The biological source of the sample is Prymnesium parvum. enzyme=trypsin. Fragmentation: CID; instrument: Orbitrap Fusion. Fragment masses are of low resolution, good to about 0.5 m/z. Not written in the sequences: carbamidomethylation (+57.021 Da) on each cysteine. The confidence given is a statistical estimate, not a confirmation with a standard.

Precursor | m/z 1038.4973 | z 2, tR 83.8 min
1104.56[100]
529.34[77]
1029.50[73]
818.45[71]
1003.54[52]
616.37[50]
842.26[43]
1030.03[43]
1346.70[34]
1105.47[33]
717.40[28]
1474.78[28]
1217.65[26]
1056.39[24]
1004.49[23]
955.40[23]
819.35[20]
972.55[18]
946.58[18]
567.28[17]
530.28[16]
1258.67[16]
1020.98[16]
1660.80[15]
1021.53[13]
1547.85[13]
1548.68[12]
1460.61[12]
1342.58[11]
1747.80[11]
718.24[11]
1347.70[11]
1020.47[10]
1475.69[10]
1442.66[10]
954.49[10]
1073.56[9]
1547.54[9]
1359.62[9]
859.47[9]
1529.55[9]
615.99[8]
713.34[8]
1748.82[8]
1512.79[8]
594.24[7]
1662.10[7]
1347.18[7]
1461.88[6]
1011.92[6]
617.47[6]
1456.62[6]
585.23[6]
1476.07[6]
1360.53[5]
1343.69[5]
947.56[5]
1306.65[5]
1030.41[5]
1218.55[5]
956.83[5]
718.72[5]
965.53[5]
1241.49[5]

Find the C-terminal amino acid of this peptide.
R (arginine).

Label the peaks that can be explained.
1104.56	y11
529.34	y5
1029.50	precursor-H2O++
818.45	y8
1003.54	y10
616.37	y6
842.26	b7-NH3
1346.70	y13
1105.47	y11 13C
717.40	y7
1474.78	y14
1217.65	y12
1056.39	b9-NH3
1004.49	y10 13C
955.40	b8-NH3
819.35	y8 13C
972.55	b8
946.58	y9
530.28	y5 13C
1258.67	b11
1660.80	y15
1547.85	b14
1548.68	b14 13C
1460.61	b13
1342.58	b12-NH3
1747.80	y16
718.24	y7 13C
1475.69	y14 13C
1442.66	b13-H2O
954.49	b8-H2O
1073.56	b9
1359.62	b12
859.47	b7
713.34	b6-NH3
1748.82	y16 13C
617.47	y6 13C
1456.62	y14-H2O
585.23	b5-NH3
1360.53	b12 13C
1343.69	b12-NH3 13C
947.56	y9 13C
1218.55	y12 13C
965.53	y18-H2O++
1241.49	b11-NH3

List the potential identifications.
QEASWQEITGQTTSPSGIR
Conf.: secure

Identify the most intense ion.
m/z 1104.56: y11, the last 11 residues (TGQTTSPSGIR), charge 1+.

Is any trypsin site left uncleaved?
Missed sites: 0.

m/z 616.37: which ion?
That peak, m/z 616.37, is y6: the last 6 residues (SPSGIR), charge 1+.

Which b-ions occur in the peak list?
b7, b8, b9, b11, b12, b13 and b14.